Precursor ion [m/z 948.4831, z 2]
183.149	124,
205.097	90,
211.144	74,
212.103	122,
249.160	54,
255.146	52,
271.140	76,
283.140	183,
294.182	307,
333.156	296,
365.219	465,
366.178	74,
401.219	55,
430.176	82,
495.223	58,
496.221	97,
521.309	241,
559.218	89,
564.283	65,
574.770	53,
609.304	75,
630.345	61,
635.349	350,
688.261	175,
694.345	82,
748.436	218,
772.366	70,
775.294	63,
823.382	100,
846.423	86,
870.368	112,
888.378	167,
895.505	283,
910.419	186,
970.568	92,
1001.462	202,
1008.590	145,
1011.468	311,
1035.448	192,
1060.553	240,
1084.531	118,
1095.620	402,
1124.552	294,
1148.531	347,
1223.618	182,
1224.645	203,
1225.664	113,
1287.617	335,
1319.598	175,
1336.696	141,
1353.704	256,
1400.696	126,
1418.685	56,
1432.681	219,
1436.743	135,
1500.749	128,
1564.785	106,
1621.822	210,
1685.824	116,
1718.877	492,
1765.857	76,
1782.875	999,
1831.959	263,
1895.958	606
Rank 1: IPGGAM(+15.99)EESLFINGVAFK (almost certain)
Modifications: oxidation on M6
Intensity explained: 61%
Protein match: T-complex protein 1 subunit eta (CCT7, P42943)
Organism: Saccharomyces cerevisiae
Order taken from the database: G3-A5, F17-K18
What each peak is: 294.18 (y2) | 365.22 (y3) | 521.31 (y5) | 635.35 (y6) | 748.44 (y7) | 895.51 (y8) | 1008.59 (y9) | 1095.62 (y10) | 1353.70 (y12) | 1500.75 (y13) | 1685.82 (y16) | 1782.88 (y17) | 211.14 (b2) | 888.38 (b9) | 1001.46 (b10) | 1148.53 (b11) | 1432.68 (b14) | 1436.74 (y13-CH4SO) | 1621.82 (y16-CH4SO) | 1718.88 (y17-CH4SO) | 1765.86 (y17-NH3) | 870.37 (b9-H2O) | 1084.53 (b11-CH4SO) | 183.15 (a2) | 1895.96 (p) | 212.10 (int(PGG)) | 271.14 (int(NGV)) | 283.14 (int(PGGA)) | 430.18 (int(PGGAM(+15.99))) | 559.22 (int(PGGAM(+15.99)E))

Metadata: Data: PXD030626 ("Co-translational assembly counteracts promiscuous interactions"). Species: Saccharomyces cerevisiae. Recorded for this sample: material: affinity pull-down eluate. Cleavage enzyme: trypsin. Acquisition was done on Orbitrap Fusion Lumos. Fragment peaks have been charge-reduced to 1+ wherever their charge could be determined.